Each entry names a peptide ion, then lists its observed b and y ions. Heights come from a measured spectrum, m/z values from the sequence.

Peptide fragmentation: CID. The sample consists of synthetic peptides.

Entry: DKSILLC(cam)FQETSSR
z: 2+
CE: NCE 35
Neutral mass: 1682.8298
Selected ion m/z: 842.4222
|| m/z || Relative intensity || annotation ||
|| 244.129 || 2 || b2 ||
|| 262.151 || 1 || y2 ||
|| 331.161 || 4 || b3 ||
|| 349.183 || 4 || y3 ||
|| 427.704 || 3 || y7^2+ ||
|| 444.245 || 7 || b4 ||
|| 450.231 || 12 || y4 ||
|| 557.329 || 10 || b5 ||
|| 579.273 || 13 || y5 ||
|| 670.413 || 21 || b6 ||
|| 707.332 || 17 || y6 ||
|| 720.861 || 1 || y12^2+ ||
|| 784.909 || 40 || y13^2+ ||
|| 830.444 || 8 || b7 ||
|| 854.400 || 32 || y7 ||
|| 977.512 || 7 || b8 ||
|| 1014.431 || 100 || y8 ||
|| 1105.571 || 6 || b9 ||
|| 1127.515 || 85 || y9 ||
|| 1234.614 || 7 || b10 ||
|| 1240.599 || 61 || y10 ||
|| 1335.661 || 4 || b11 ||
|| 1353.683 || 14 || y11 ||
|| 1422.693 || 5 || b12 ||
|| 1440.715 || 24 || y12 ||
|| 1509.725 || 2 || b13 ||

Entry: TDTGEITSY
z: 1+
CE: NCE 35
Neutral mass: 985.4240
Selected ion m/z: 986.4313
|| m/z || Relative intensity || annotation ||
|| 318.130 || 3 || b3 ||
|| 370.161 || 1 || y3 ||
|| 375.151 || 1 || b4 ||
|| 483.245 || 8 || y4 ||
|| 504.194 || 23 || b5 ||
|| 612.288 || 2 || y5 ||
|| 617.278 || 100 || b6 ||
|| 669.309 || 6 || y6 ||
|| 718.325 || 77 || b7 ||
|| 770.357 || 38 || y7 ||
|| 805.357 || 83 || b8 ||

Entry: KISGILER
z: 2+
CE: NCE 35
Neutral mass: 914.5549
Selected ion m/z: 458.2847
|| m/z || Relative intensity || annotation ||
|| 175.119 || 5 || y1 ||
|| 242.186 || 7 || b2 ||
|| 304.162 || 2 || y2 ||
|| 329.218 || 2 || b3 ||
|| 417.246 || 7 || y3 ||
|| 499.324 || 3 || b5 ||
|| 530.330 || 3 || y4 ||
|| 587.351 || 10 || y5 ||
|| 612.408 || 2 || b6 ||
|| 674.383 || 100 || y6 ||
|| 741.451 || 6 || b7 ||
|| 787.467 || 61 || y7 ||

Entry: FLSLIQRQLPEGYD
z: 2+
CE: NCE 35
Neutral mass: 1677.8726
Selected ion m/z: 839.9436
|| m/z || Relative intensity || annotation ||
|| 574.360 || 2 || b5 ||
|| 580.225 || 67 || y5 ||
|| 663.382 || 2 || b11^2+ ||
|| 666.351 || 2 || y11^2+ ||
|| 691.893 || 5 || b12^2+ ||
|| 693.309 || 6 || y6 ||
|| 702.419 || 2 || b6 ||
|| 709.867 || 4 || y12^2+ ||
|| 766.409 || 1 || y13^2+ ||
|| 773.425 || 30 || b13^2+ ||
|| 821.368 || 4 || y7 ||
|| 858.520 || 3 || b7 ||
|| 977.469 || 5 || y8 ||
|| 986.578 || 7 || b8 ||
|| 1099.662 || 100 || b9 ||
|| 1105.527 || 5 || y9 ||
|| 1218.611 || 3 || y10 ||
|| 1325.758 || 2 || b11 ||
|| 1382.779 || 1 || b12 ||

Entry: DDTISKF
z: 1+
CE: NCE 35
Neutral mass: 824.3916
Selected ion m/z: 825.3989
|| m/z || Relative intensity || annotation ||
|| 294.181 || 25 || y2 ||
|| 332.109 || 46 || b3 ||
|| 381.213 || 79 || y3 ||
|| 445.193 || 33 || b4 ||
|| 494.297 || 13 || y4 ||
|| 532.225 || 64 || b5 ||
|| 595.345 || 100 || y5 ||
|| 660.320 || 32 || b6 ||
|| 710.372 || 52 || y6 ||